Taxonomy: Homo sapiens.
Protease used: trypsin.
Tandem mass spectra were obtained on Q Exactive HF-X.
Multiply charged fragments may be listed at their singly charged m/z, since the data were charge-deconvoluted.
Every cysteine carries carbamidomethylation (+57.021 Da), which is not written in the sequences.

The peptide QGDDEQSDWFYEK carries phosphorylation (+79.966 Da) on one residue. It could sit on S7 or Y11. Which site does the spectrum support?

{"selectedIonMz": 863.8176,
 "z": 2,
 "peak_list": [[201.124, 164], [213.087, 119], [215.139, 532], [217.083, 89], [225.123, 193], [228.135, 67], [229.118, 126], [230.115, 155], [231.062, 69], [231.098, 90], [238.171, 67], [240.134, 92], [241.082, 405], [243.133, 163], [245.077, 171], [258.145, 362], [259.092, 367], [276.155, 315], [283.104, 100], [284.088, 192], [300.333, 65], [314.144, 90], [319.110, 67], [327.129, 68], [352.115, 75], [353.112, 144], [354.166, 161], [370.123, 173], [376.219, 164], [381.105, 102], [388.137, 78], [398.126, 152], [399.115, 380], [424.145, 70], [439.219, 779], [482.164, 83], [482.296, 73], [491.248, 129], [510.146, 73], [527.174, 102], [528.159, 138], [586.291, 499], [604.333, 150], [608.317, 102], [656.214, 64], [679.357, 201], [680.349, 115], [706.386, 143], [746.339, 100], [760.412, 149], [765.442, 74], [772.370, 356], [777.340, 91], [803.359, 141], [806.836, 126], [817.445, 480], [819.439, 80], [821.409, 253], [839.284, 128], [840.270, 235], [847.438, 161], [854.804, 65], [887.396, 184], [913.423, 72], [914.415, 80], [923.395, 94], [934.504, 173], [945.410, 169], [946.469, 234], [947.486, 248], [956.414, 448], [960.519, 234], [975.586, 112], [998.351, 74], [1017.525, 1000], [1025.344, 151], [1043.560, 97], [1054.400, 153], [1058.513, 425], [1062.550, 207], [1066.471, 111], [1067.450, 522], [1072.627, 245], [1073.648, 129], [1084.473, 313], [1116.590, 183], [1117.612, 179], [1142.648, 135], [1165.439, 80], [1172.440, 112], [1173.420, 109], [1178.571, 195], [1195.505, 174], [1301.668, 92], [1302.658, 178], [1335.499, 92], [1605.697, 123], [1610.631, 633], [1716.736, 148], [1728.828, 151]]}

It is on S7, making the peptide QGDDEQS(+79.97)DWFYEK. y3 at 439.219, y4 at 586.291 and y5 at 772.370 can be explained by S7 but not by Y11.

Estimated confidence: very strong, 99%
Annotation: y2 = 276.155, y3 = 439.219, y4 = 586.291, y5 = 772.370, y6 = 887.396, y7 = 1054.400, y2-18 = 258.145, y7-98 = 956.414, y8-98 = 1084.473, y8-17 = 1165.439, b3-18 = 283.104, b3-17 = 284.088, b4-18 = 398.126, b4-17 = 399.115, b5-18 = 527.174, b5-17 = 528.159, b6-17 = 656.214, prec-18^2 = 854.804